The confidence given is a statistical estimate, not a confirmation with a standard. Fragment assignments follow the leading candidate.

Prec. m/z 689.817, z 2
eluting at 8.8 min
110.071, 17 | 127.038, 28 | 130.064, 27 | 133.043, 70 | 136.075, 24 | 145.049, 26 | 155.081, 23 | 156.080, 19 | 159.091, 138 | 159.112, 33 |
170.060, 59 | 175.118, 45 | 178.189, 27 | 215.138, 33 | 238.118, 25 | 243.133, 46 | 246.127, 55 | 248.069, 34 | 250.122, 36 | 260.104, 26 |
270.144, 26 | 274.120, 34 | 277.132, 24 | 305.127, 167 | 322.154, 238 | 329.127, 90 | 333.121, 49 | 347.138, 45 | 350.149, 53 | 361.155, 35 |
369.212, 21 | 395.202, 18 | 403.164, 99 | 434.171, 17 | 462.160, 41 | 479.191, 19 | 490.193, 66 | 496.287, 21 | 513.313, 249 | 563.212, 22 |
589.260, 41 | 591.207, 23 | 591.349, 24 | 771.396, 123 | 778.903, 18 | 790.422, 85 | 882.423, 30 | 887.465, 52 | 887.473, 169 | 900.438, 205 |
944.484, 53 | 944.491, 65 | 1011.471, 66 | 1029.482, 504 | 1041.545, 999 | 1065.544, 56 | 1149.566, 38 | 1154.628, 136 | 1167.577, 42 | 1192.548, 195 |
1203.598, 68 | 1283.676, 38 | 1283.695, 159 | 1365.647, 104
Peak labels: 175.118 = y1, 513.313 = y4, 771.396 = y6, 900.438 = y7, 1029.482 = y8, 1192.548 = y9, 350.149 = b2, 479.191 = b3, 496.287 = y4-NH3, 882.423 = y7-H2O, 1011.471 = y8-H2O, 322.154 = a2, 136.075 = immonium Y, 159.091 = immonium W
Likeliest peptide: WYEEEEPQLR
How sure: 99%
Mods: none | Elemental formula: C62H87N15O21 | Monoisotopic mass: 1377.6201 Da | Explained intensity: 35% | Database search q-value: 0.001 | Order taken from the database: P7-L9

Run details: Cleaved with trypsin. Acquisition instrument: Orbitrap Fusion Lumos.